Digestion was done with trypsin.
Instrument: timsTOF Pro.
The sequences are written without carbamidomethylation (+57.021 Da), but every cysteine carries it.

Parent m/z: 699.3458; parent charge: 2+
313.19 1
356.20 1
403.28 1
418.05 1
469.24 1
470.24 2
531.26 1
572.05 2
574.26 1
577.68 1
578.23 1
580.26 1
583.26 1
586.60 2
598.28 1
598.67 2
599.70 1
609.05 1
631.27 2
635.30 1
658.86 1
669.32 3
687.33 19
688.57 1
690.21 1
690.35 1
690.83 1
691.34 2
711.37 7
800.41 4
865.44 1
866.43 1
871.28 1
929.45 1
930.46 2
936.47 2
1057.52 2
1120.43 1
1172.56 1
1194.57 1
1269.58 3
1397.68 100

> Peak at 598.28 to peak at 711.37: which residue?
The gap equals 113.09 and corresponds to leucine or isoleucine (L/I), which has a residue mass of 113.08.

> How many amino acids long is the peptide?
13 residues long.

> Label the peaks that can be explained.
687.33 is y7; 800.41 is y8; 929.45 is y9; 1057.52 is y10; 1172.56 is y11; 1269.58 is y12; 635.30 is y12 2+; 469.24 is b4; 598.28 is b5; 711.37 is b6; 865.44 is b8; 936.47 is b9; 1194.57 is b11; 669.32 is y7-H2O; 313.19 is a3; 690.35 is parent-H2O 2+; 690.83 is parent-NH3 2+; 1397.68 is parent

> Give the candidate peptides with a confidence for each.
1. KPDQEIPGAEEGK (99%)

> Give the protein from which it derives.
Nuclear autoantigenic sperm protein (NASP, Q2T9P4), residues 231 to 243.